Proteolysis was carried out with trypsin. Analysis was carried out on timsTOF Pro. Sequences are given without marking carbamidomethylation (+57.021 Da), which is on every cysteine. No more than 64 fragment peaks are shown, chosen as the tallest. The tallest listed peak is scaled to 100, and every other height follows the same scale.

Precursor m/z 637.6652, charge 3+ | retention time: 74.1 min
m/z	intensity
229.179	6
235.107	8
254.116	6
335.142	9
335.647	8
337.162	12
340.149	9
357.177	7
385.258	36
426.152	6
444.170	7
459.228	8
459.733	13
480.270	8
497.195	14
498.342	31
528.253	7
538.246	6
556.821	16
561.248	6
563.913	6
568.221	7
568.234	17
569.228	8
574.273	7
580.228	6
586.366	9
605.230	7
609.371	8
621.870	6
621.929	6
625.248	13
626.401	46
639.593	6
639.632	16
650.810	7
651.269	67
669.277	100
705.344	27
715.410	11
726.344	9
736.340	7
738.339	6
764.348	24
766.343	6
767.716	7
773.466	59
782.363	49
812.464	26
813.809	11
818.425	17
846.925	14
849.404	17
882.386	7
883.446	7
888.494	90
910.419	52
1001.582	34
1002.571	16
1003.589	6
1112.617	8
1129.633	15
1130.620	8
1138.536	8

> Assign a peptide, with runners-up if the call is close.
  AHQCATIQLDFQLPIR 99%

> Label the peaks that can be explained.
| m/z | ion |
|---|---|
| 335.142 | b6(2+) |
| 337.162 | b3 |
| 357.177 | int. QLD |
| 385.258 | y3 |
| 497.195 | b4 |
| 498.342 | y4 |
| 561.248 | b10-NH3(2+) |
| 568.234 | b5 |
| 609.371 | y5-NH3 |
| 621.870 | y10(2+) |
| 626.401 | y5 |
| 651.269 | b6-H2O |
| 669.277 | b6 |
| 764.348 | b7-H2O |
| 773.466 | y6 |
| 782.363 | b7 |
| 888.494 | y7 |
| 910.419 | b8 |
| 1001.582 | y8 |
| 1112.617 | y9-NH3 |
| 1129.633 | y9 |
| 1138.536 | b10 |

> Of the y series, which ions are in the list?
y3, y4, y5, y6, y7, y8, y9 and y10.

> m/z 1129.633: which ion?
m/z 1129.633: y9, the last 9 residues (QLDFQLPIR), charge 1+.

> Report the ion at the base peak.
Ion: b6. m/z: 669.277. Corresponds to the first 6 residues (AHQCAT), charge 1+.

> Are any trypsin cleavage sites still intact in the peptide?
No, none.